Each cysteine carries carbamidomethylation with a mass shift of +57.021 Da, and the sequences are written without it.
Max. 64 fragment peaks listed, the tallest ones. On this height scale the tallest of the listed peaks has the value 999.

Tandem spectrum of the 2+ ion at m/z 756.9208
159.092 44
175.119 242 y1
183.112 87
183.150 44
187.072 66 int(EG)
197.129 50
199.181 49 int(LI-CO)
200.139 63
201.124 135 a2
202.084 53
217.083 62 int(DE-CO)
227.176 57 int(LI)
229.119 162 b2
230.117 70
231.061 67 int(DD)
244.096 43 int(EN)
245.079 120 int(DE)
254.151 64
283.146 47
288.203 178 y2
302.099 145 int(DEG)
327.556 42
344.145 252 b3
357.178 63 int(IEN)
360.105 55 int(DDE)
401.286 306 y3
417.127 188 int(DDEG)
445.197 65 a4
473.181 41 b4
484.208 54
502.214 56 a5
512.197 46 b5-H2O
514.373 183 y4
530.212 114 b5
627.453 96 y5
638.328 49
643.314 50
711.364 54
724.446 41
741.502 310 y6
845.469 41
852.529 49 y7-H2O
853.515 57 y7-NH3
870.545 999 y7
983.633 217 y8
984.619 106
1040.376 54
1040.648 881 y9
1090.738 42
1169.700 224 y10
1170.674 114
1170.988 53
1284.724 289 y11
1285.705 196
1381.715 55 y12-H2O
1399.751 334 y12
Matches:
- IDDEGIENLILLR	0.99
PTMs: none
Formula: C66H113N17O23
Mass error: +5.0 ppm
Bond coverage: 12 of 12
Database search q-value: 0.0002
Observed mass: 1511.827 Da

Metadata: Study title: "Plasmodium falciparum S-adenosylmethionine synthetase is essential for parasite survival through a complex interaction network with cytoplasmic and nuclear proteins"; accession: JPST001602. The sample: organism: Plasmodium falciparum; strain: NF54; extract: streptavidin pull-down of biotinylated proteins; method: nanoLC-MS/MS Orbitrap Exploris 480 DDA positive mode. Proteolysis was carried out with trypsin. Fragmented by HCD.